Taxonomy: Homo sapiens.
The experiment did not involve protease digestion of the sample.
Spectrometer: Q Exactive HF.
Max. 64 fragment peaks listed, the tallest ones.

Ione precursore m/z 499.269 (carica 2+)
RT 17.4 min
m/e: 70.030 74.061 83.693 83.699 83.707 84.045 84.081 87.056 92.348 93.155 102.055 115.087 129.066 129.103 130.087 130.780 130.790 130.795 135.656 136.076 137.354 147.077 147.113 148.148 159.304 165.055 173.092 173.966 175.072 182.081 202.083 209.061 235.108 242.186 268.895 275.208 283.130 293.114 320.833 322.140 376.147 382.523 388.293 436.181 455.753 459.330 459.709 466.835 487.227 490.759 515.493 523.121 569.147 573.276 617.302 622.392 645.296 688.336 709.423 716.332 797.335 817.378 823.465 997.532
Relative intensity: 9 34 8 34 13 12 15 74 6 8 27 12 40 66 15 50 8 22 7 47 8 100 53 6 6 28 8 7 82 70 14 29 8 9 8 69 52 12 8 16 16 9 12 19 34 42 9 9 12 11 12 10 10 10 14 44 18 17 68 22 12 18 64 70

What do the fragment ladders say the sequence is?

Precursor at m/z 499.269 and 2+, hence neutral mass 996.523 Da.

y-ion ladder, read starting at the C-terminus, from H2O plus a proton (19.018):
y1 147.113: +128.095 = K
y2 275.208: +128.095 = K
y3 388.293: +113.085 = L/I
y4 459.330: +71.037 = A
y5 622.392: +163.062 = Y
y6 709.423: +87.031 = S
y7 823.465: +114.042 = N
Last y ion to MH+: 174.07 = tentatively A + C, or S + S, order unknown

Here is the b series, read from the N-terminus and starting from a proton (1.007):
b2 175.072: +174.065 = tentatively A + C, or S + S, order unknown
b4 376.147: +201.075 = tentatively N + S, order unknown

These steps get as far as <gap 174.065>NSYALKK, leaving the gaps open. Any L could be I.

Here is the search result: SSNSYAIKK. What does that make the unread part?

- SS: calculated 174.064, observed 174.065
Its calculated mass is 996.524 Da, and the precursor gives 996.523.

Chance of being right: 0.99
Identified fragments: 147.113 y1; 275.208 y2; 388.293 y3; 459.330 y4; 622.392 y5; 709.423 y6; 823.465 y7; 455.753 y8²⁺; 175.072 b2; 376.147 b4; 129.103 y1-H2O; 130.087 y1-NH3; 147.077 a2; 490.759 precursor-NH3²⁺; 997.532 precursor; 322.140 internal SYA; 436.181 internal NSYA; 84.081 immonium K-NH3; 87.056 immonium N; 136.076 immonium Y